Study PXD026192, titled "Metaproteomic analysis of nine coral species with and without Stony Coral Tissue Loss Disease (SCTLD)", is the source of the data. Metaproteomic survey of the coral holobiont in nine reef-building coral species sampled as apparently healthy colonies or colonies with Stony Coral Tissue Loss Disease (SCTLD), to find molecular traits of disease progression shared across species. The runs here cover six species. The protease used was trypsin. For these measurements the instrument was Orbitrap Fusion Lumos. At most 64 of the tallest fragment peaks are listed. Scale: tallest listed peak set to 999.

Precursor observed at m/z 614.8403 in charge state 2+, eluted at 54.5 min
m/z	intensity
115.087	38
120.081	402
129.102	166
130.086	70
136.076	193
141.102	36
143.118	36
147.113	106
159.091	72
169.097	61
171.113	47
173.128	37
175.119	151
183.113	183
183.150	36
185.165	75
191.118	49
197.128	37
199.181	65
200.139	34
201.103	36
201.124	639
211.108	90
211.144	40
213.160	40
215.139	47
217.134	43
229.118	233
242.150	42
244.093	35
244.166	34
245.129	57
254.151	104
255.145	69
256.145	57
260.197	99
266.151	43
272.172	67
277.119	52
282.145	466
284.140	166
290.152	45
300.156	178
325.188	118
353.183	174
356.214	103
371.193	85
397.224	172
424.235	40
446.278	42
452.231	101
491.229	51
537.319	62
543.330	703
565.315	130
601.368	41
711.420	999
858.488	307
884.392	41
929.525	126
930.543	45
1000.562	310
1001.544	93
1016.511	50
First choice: EVAAFPAPWLK [firm, 99%]
Elemental formula: C61H89N13O14
Monoisotopic mass: 1227.6652 Da
Precursor mass error: +0.7 ppm
Intensity explained: 77%
Backbone bonds with an ion: 8 of 10
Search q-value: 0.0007
Precursor neutral mass: 1227.666 Da
Peak identities: y6 = 711.420; y4 = 543.330; a2 = 201.124; b3-H2O = 282.145; F immonium = 120.081; y9 = 1000.562; y7 = 858.488; b2 = 229.118; b3 = 300.156; b4-H2O = 353.183; int PWL = 397.224; int PW = 284.140; y1-H2O = 129.102; int PAPWL = 565.315; y8 = 929.525; y1 = 147.113; y6^2+ = 356.214; int PAPW = 452.231; y2 = 260.197; b2-H2O = 211.108; b4 = 371.193; W immonium = 159.091; y1-NH3 = 130.086; int PA = 169.097; int FP = 245.129; int PW-CO = 256.145; int VA = 171.113; int AAF = 290.152; int FP-CO = 217.134; int PAP = 266.151; int VAA = 242.150; y3 = 446.278; int PA-CO = 141.102; int VA-CO = 143.118